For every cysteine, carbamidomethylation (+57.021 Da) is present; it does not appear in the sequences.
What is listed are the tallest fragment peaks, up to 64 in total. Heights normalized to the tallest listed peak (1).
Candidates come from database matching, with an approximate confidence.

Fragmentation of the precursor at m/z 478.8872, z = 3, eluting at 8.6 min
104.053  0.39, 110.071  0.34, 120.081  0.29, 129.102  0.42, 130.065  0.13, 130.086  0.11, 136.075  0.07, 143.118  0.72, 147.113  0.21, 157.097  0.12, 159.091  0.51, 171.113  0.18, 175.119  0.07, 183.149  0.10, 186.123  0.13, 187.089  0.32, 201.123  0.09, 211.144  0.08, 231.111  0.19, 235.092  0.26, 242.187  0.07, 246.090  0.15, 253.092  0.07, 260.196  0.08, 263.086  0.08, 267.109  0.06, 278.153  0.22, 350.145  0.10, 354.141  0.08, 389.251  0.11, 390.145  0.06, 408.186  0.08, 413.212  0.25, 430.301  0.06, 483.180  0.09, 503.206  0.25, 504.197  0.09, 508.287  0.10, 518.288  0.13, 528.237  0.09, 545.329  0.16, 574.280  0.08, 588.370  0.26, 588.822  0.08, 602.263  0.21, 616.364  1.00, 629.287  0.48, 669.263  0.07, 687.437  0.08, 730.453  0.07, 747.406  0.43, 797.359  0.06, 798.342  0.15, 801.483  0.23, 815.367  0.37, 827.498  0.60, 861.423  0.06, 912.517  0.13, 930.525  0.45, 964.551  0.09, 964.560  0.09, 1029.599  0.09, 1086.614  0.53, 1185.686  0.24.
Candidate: QFMNVWTDHEK (high)
Modified residues: none
Calculated mass: 1433.6398 Da
Share of listed intensity explained: 33%
Precursor neutral mass: 1433.640 Da
Stretches of unproven order: Q1-V5, H9-E10
What each peak is: 147.11 [y1+]; 413.21 [y3+]; 528.24 [y4+]; 629.29 [y5+]; 815.37 [y6+]; 408.19 [y6++]; 129.10 [y1-H2O+]; 130.09 [y1-NH3+]; 797.36 [y6-H2O+]; 798.34 [y6-NH3+]; 390.15 [b3-NH3+]; 503.21 [b4-H2O+]; 354.14 [int TDH]; 483.18 [int TDHE]; 104.05 [imm(M)]; 110.07 [imm(H)]; 120.08 [imm(F)]; 159.09 [imm(W)]

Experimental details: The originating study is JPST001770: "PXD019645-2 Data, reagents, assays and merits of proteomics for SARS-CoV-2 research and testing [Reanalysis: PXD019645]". Protein cleavage by trypsin. MS instrument: Orbitrap Fusion Lumos.